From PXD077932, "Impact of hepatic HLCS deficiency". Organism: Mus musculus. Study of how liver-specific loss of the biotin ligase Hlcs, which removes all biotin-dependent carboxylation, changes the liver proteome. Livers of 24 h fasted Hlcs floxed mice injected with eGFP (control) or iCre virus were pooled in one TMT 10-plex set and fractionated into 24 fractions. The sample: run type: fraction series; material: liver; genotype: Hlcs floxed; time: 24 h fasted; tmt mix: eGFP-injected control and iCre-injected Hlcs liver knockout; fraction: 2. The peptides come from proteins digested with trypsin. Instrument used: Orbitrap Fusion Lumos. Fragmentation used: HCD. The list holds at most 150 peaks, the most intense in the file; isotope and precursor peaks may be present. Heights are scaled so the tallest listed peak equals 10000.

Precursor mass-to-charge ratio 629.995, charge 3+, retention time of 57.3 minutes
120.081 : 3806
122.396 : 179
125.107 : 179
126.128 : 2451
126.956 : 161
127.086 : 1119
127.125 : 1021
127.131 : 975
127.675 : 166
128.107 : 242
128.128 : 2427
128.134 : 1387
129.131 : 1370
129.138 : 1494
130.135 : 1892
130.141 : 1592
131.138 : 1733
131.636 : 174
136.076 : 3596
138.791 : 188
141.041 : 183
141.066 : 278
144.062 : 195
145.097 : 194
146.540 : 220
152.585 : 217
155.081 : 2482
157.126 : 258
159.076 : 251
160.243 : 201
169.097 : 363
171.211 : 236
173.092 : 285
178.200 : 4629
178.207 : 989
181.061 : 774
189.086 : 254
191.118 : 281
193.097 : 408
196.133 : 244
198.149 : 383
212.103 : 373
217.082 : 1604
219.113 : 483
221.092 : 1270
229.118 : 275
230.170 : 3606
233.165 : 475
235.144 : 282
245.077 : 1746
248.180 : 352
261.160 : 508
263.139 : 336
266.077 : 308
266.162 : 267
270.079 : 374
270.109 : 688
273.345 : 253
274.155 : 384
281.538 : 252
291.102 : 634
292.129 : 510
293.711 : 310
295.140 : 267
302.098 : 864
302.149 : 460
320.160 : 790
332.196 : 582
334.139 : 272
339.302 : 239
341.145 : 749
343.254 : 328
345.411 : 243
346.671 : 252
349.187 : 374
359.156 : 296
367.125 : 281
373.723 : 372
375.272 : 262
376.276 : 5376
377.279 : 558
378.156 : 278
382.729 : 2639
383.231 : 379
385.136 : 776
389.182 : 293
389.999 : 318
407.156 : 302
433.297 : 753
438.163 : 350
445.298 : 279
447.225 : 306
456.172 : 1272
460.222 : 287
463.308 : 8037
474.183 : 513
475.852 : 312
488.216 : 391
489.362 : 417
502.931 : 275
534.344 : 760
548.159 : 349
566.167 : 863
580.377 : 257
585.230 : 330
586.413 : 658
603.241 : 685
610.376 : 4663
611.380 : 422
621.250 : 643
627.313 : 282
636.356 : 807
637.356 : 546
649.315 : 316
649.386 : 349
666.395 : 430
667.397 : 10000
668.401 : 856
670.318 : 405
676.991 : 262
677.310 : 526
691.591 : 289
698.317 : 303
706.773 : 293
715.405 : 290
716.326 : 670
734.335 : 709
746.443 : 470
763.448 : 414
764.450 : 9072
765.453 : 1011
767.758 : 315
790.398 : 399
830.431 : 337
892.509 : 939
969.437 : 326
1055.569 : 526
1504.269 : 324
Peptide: DEGTAFLVYGAPGFSK[+229.1629], 0.99
Share of listed intensity explained: 75%
Bonds covered: 12 of 15
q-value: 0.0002
Neutral mass: 1886.963 Da
Order not fixed by the main ion series: D1-E2, T4-A5, G10-A11
Peak labels:
376.276,y1
463.308,y2
610.376,y3
667.397,y4
764.450,y5
382.729,y5²⁺
892.509,y7
1055.569,y8
245.077,b2
302.098,b3
474.183,b5
621.250,b6
734.335,b7
445.298,y2-H2O
649.386,y4-H2O
746.443,y5-H2O
373.723,y5-H2O²⁺
385.136,b4-H2O
456.172,b5-H2O
603.241,b6-H2O
716.326,b7-H2O
217.082,a2
127.086,int(PG-CO)
141.066,int(GT-H2O)
145.097,int(TA-CO)
155.081,int(PG)
159.076,int(GT)
169.097,int(AP)
173.092,int(TA)
191.118,int(AF-CO)
193.097,int(YG-CO)
219.113,int(AF)
221.092,int(YG)
233.165,int(FL-CO)
235.144,int(VY-CO)
261.160,int(FL)
263.139,int(VY)
292.129,int(YGA)
302.149,int(PGF)
320.160,int(TAF)
332.196,int(AFL)
359.156,int(EGTA)
389.182,int(YGAP)
120.081,Imm-F
136.076,Imm-Y
230.170,cleaved tag
126.128,tag reporter
127.125,tag reporter
127.131,tag reporter
128.128,tag reporter
128.134,tag reporter
129.131,tag reporter
129.138,tag reporter
130.135,tag reporter
130.141,tag reporter
131.138,tag reporter
377.279,y1 isotope
383.231,y5²⁺ isotope
611.380,y3 isotope
668.401,y4 isotope
765.453,y5 isotope